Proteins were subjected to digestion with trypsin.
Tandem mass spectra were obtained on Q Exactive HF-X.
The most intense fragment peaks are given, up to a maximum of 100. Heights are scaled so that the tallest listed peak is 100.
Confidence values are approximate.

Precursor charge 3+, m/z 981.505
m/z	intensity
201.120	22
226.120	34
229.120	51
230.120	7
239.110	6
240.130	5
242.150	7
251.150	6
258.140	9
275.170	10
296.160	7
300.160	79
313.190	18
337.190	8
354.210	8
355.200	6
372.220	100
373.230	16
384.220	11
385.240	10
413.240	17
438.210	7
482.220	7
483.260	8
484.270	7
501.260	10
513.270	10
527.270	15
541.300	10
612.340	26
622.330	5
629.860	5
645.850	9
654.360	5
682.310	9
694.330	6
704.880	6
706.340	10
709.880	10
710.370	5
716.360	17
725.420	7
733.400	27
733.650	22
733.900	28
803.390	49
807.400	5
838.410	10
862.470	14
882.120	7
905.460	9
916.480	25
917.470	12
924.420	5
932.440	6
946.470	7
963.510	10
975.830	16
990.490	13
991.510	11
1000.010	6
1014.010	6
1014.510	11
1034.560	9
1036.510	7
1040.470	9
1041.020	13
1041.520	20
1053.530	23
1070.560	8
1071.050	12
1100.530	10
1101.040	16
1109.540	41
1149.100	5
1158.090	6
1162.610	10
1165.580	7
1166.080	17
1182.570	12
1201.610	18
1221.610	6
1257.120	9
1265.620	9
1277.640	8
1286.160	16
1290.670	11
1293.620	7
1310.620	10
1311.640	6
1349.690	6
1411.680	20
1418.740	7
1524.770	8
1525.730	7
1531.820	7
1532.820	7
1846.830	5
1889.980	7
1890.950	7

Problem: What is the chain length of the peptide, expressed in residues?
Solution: Residue count: 26.

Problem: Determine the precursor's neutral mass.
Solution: With 1.00728 as the proton mass, (m/z − 1.00728) × 3 = 2941.493 Da.

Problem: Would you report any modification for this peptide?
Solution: No, none.

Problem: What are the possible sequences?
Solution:
#1 VEALQAIHTAQQQLTQEHLSSQEPQK [99%]

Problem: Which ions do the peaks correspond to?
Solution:
a2 201.120
int PQ 226.120
b2 229.120
int LQ 242.150
int IH 251.150
y2-17 258.140
y2 275.170
b3 300.160
y3-17 355.200
y3 372.220
b4 413.240
int HTAQ 438.210
y4-18 483.260
y4 501.260
y9^2 527.270
b5 541.300
b6 612.340
b12^2 645.850
y12^2 706.340
b13^2 709.880
y6 716.360
b7 725.420
y7 803.390
b8 862.470
y24^3 905.460
y8 916.480
y16-17^2 946.470
b9 963.510
prec-17^3 975.830
y17^2 990.490
b18^2 1014.010
b18^2 13C 1014.510
b10 1034.560
y9-17 1036.510
y18^2 1041.020
y18^2 13C 1041.520
y9 1053.530
b19^2 1070.560
y19-18^2 1100.530
y19-17^2 1101.040
y19^2 1109.540
b21-17^2 1149.100
b11 1162.610
y20^2 1166.080
y10 1182.570
y21^2 1201.610
b22^2 1221.610
y22-17^2 1257.120
y22^2 1265.620
b23-17^2 1277.640
b23^2 1286.160
b12 1290.670
y11-17 1293.620
y11 1310.620
y12 1411.680
b13 1418.740
y13 1524.770
b14 1531.820
b14 13C 1532.820
b17 1889.980
y16-18 1890.950